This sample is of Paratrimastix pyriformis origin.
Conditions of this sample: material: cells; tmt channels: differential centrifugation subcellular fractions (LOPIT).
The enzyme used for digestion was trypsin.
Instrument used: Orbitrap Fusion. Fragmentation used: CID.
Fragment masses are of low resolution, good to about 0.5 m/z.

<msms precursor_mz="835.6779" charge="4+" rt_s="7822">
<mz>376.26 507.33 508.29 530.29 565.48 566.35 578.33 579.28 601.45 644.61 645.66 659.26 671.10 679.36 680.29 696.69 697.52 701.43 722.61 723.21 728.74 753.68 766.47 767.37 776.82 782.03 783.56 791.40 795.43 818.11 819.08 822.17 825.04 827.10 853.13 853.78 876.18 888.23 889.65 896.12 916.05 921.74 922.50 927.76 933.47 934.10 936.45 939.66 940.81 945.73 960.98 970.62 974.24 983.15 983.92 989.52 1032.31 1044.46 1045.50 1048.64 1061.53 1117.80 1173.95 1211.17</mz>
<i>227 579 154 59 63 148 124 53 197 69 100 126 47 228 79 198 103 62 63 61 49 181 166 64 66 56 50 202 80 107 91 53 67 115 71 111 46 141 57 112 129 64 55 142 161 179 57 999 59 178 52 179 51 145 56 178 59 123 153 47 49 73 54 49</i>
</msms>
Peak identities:
y1	376.26
y2	507.33
y2 13C	508.29
y3	578.33
y3 13C	579.28
y4	679.36
y4 13C	680.29
b14-H2O^2	766.47
y13^2	818.11
b16^2	853.78
y15^2	896.12
y16^2	939.66
b18^2	960.98
b7-H2O	970.62
y17^2	983.15
Possible identities:
#1 (+229.16)-LM(+15.99)SPANEAAASSSSGVNTQAILDEATAMK(+229.16)	high
PTMs: a TMT 6/10/11-plex tag on the N-terminus, oxidation on M2 and a TMT 6/10/11-plex tag on K29
Formula: C133[13C]8H237N35[15N]2O51S2
Calculated monoisotopic mass: 3338.6740 Da
Precursor error: +2.6 ppm
Protein's organism: Paratrimastix pyriformis
Precursor neutral mass: 3338.682 Da
Order not shown by the fragments: L1-S12, G15-V16, N17-T18, Q19-A25